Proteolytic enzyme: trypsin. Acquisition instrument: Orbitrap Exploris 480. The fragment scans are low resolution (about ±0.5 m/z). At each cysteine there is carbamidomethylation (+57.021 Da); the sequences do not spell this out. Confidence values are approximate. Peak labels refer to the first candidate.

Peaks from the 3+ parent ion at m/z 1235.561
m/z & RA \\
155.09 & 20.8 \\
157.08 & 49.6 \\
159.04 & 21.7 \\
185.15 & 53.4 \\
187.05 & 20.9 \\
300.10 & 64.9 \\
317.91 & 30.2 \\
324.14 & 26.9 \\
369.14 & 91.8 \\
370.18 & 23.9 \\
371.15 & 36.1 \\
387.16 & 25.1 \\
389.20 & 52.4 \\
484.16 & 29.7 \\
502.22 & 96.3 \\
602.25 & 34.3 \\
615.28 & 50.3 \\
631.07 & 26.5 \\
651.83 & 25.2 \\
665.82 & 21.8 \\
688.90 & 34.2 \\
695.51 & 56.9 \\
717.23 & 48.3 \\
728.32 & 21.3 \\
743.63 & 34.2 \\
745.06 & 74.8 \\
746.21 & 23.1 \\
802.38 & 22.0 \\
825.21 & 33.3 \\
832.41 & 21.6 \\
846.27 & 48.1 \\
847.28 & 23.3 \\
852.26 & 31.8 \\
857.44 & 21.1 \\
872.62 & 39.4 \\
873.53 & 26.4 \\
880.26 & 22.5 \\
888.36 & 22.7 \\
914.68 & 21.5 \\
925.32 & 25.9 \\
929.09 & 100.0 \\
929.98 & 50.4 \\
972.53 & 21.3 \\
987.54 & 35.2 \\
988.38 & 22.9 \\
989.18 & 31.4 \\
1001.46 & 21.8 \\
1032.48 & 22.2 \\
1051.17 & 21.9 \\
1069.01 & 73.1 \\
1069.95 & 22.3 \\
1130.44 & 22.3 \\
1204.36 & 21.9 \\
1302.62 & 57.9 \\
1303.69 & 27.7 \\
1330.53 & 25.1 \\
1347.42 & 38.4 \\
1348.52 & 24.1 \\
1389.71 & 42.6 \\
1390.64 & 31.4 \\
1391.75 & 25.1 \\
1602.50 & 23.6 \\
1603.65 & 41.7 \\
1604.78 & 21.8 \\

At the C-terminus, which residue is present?
K (lysine).

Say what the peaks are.
389.20: y3; 615.28: y5; 743.63: y6; 872.62: y7; 987.54: y8; 1302.62: y11; 651.83: y11(2+); 1389.71: y12; 695.51: y12(2+); 745.06: y13(2+); 1603.65: y14; 802.38: y14(2+); 880.26: y16(2+); 929.09: y17(2+); 972.53: y18(2+); 1001.46: y19(2+); 185.15: b2; 300.10: b3; 387.16: b4; 825.21: b8; 1347.42: b12; 925.32: b17(2+); 369.14: b4-18; 157.08: a2; 484.16: b5-18 or y4-18; 502.22: y4 or b5; 1602.50: y29(2+) or b30(2+); 159.04: W immonium; 370.18: b4-18 isotope; 873.53: y7 isotope; 1303.69: y11 isotope; 1348.52: b12 isotope; 1390.64: y12 isotope; 1604.78: y14 isotope

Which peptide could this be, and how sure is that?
{"LADSDPPEYDDEWGNGSPGVDVSGEEDEKLLELK": "99%"}

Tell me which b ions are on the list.
b2, b3, b4, b8, b12 and b17.

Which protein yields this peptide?
Plastid lipid-associated protein/fibrillin conserved domain-containing protein (LOC101266439, A0A3Q7HRQ8), residues 90 to 123.

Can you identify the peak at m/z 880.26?
m/z 880.26 is labelled y16(2+), which refers to the last 16 residues (GVDVSGEEDEKLLELK), charge 2+.

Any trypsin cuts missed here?
After K29; 1 in total.